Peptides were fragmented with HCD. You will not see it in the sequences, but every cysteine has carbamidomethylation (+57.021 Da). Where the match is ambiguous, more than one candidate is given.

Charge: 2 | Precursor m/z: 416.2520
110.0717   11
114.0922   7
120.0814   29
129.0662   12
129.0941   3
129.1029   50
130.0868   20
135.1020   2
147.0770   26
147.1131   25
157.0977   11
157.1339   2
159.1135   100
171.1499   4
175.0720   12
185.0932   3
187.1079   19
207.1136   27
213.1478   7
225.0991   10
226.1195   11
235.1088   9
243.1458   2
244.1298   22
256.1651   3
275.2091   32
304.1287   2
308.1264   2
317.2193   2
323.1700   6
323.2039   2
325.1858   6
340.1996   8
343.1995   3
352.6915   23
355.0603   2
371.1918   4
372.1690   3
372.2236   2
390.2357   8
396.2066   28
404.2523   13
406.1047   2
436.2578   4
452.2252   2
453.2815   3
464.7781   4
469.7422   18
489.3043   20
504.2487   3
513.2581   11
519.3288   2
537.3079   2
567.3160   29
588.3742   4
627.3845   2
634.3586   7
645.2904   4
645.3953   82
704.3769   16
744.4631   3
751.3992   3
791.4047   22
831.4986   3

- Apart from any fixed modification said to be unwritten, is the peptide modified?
  Nope.

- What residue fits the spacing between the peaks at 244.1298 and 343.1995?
  The residue mass of valine (V) is 99.0684, which matches the gap of 99.0697.

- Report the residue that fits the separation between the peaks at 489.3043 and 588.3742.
  Subtraction gives 99.0699, which matches the residue mass of valine (V) (99.0684).

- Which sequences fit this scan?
  SVGVVDKK
Estimated probability: 99%

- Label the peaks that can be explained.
  129.1029,y1-H2O
130.0868,y1-NH3
147.1131,y1
157.0977,int(VG)
159.1135,a2
187.1079,b2
226.1195,b3-H2O
244.1298,b3
256.1651,int(VGV)
275.2091,y2
323.2039,y6²⁺
325.1858,b4-H2O
343.1995,b4
371.1918,int(GVVD)
372.2236,y3-H2O
390.2357,y3
489.3043,y4
588.3742,y5
627.3845,y6-H2O
645.3953,y6
744.4631,y7
831.4986,prec

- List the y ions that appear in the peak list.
  y1, y2, y3, y4, y5, y6 and y7.

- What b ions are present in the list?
  b2, b3 and b4.

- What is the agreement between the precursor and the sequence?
  The error is +3.9 ppm, given a calculated m/z of 416.2504.